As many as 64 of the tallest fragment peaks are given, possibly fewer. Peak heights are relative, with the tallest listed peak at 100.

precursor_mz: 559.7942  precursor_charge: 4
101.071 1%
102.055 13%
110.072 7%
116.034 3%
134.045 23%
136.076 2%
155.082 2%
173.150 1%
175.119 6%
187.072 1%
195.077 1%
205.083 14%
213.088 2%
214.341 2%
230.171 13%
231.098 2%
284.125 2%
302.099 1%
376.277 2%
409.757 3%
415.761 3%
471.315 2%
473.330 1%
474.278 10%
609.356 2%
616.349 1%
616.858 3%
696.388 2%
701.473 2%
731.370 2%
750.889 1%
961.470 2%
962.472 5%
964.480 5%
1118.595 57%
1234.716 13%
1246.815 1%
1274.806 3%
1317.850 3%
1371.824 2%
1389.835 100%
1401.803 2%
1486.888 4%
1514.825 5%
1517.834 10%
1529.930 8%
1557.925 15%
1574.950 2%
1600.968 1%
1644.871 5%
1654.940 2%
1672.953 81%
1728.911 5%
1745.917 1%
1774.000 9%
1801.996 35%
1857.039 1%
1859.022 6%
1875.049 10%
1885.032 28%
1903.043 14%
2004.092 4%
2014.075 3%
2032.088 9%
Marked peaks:
  102.055 imm(E)
  116.034 y1-H2O
  134.045 y1
  187.072 y2-H2O
  205.083 y2
  213.088 DP internal
  230.171 intact tag
  231.098 ET internal
  284.125 DPA internal
  415.761 b3²⁺
  701.473 b2
  1246.815 a5
  1274.806 b5
  1371.824 b6-H2O
  1389.835 b6
  1486.888 b7
  1529.930 a8
  1557.925 b8
  1654.940 b9-H2O
  1672.953 b9
  1774.000 a10
  1801.996 b10
  1875.049 a11
  1885.032 b11-H2O
  1903.043 b11
  2004.092 a12
  2014.075 b12-H2O
  2032.088 b12
Candidates, best first:
1) [TMT6plex]-NK[TMT6plex]ESK[TMT6plex]DPADETEAD - 99%
PTMs: a TMT 6/10/11-plex tag on the N-terminus, a TMT 6/10/11-plex tag on K2 and a TMT 6/10/11-plex tag on K5; Molecular formula: C85[13C]12H157N20[15N]3O36; Calculated mass: 2235.1475 Da; Mass error: +0.1 ppm; Cleavages seen: 11 of 13; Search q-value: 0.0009; From protein: Stathmin (STMN1, P16949); Protein positions: 136-149; Neutral mass: 2235.148 Da; Order not fixed by the main ion series: N1-K2, S4-K5

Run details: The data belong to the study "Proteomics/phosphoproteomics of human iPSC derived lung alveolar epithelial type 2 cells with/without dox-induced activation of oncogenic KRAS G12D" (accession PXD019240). Sample organism: Homo sapiens. The sample: strain: iPSC line with NKX2-1 GFP and SFTPC tdTomato reporters; material: iPSC-derived alveolar epithelial type 2 cells; genotype: doxycycline-inducible KRAS G12D in AAVS1; extract: whole proteome; tmt mix: doxycycline vs vehicle. Peptides were generated by digestion with trypsin. The experiment used Q Exactive HF-X as its mass spectrometer. Fragment m/z values are singly charged equivalents where a charge could be assigned, and as recorded otherwise.